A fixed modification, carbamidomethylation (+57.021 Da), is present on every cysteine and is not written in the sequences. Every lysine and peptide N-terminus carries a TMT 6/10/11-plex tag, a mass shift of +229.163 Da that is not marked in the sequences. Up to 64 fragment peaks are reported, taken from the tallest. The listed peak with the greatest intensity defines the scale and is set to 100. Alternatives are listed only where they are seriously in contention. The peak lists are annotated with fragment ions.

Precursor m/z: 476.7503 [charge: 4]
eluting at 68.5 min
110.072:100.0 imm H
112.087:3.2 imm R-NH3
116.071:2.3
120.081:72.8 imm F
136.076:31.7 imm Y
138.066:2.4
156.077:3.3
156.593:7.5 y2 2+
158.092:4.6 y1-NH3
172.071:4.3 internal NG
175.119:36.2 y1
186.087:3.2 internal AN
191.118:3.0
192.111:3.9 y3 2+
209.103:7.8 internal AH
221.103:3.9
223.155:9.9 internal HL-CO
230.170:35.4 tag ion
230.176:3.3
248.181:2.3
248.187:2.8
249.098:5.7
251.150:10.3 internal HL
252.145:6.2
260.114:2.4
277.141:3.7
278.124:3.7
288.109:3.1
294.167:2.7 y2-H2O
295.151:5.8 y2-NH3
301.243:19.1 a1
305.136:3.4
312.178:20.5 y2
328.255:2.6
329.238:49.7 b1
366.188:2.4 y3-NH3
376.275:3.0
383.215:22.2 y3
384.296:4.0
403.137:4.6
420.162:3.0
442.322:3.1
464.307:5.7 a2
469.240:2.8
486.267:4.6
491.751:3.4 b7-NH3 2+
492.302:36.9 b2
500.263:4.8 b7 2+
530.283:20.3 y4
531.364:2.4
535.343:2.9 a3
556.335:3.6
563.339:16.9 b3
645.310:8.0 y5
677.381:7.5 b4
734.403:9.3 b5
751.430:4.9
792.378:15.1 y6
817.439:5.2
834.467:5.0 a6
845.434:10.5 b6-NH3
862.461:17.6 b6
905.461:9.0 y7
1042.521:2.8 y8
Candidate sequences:
1) VYANGQHLFDFAHR, near certain
PTMs: only the fixed ones
Calculated mass: 1902.9692 Da
Error: +1.5 ppm
Cleavages seen: 13 of 13
Source protein: Galectin-4 (LGALS4, P56470)
Location: 287-300
Organism: Homo sapiens
Observed mass: 1902.972 Da

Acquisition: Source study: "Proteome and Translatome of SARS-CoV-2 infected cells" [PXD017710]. Origin (species): Homo sapiens. Conditions of this sample: run type: fraction series; material: cells; fraction: 6. The proteins underwent trypsin digestion. Mass spectrometer Q Exactive HF, fragmentation HCD.